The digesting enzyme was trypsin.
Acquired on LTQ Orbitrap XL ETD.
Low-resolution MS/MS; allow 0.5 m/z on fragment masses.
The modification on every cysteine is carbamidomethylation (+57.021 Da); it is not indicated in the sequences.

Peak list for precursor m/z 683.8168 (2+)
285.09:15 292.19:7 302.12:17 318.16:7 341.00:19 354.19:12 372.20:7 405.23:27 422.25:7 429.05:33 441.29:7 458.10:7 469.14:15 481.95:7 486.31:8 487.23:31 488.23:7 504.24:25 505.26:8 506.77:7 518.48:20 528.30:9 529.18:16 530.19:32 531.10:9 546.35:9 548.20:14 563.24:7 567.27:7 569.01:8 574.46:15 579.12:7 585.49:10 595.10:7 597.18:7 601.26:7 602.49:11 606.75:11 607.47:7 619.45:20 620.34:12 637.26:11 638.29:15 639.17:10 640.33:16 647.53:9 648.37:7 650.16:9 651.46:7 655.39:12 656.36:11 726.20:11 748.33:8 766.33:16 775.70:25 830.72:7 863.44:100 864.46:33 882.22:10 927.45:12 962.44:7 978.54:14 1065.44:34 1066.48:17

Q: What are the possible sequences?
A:
1) WDSDPFTLTER	very strong

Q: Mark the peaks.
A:
405.23  y3
619.45  y5
766.33  y6
863.44  y7
978.54  y8
1065.44  y9
302.12  b2
504.24  b4
601.26  b5
748.33  b6
962.44  b8
486.31  b4-H2O
505.26  b4+i
864.46  y7+i
1066.48  y9+i